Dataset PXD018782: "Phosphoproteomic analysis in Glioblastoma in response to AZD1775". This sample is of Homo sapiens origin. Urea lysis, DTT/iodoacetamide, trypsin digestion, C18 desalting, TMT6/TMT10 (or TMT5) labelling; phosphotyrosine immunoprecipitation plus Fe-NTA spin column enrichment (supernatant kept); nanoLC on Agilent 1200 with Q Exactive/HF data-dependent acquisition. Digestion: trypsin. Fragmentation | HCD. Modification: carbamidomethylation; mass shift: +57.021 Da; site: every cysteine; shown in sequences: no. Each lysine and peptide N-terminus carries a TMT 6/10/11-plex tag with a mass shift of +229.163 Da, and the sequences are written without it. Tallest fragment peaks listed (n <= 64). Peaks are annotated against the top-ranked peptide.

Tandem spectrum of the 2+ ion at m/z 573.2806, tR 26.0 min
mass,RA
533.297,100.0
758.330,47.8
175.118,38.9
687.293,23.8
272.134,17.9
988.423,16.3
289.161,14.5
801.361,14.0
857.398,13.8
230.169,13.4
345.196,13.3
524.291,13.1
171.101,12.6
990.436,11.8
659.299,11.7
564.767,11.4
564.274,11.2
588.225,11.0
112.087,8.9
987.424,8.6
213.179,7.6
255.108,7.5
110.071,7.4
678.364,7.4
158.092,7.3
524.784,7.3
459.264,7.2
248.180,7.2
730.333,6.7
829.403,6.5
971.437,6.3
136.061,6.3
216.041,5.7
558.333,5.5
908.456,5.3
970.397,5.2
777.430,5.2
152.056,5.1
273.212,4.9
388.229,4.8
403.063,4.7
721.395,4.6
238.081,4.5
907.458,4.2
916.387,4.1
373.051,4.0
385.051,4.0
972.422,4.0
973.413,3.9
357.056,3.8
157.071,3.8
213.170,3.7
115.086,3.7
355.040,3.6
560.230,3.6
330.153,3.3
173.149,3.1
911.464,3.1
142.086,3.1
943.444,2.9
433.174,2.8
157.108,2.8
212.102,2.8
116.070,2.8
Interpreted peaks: y(1) (175.118); y(2) (289.161); y(3) (388.229); y(4) (459.264); y(5) (558.333); y(6) (801.361); b(1) (345.196); b(2) (588.225); b(3) (687.293); b(4) (758.330); b(5) (857.398); b(6) (971.437); y(1)-18 (157.108); y(1)-17 (158.092); y(2)-17 (272.134); a(2) (560.230); a(3) (659.299); a(4) (730.333); a(5) (829.403); a(6) (943.444); prec-98^2+ (524.291); prec-18^2+ (564.274); prec-17^2+ (564.767); Imm-R-17 (112.087); Imm-Y(ph) (216.041); cleaved tag (230.169)
Plausible peptides: {"DY(+79.97)VAVNR": "near certain, 99%"}
PTMs: phosphorylation on Y2
Elemental formula: C44[13C]4H78N12[15N]O17P
Calculated mass: 1144.5481 Da
Intensity explained: 52%
Bonds covered: 6 of 6
Species: Homo sapiens
Observed mass: 1144.547 Da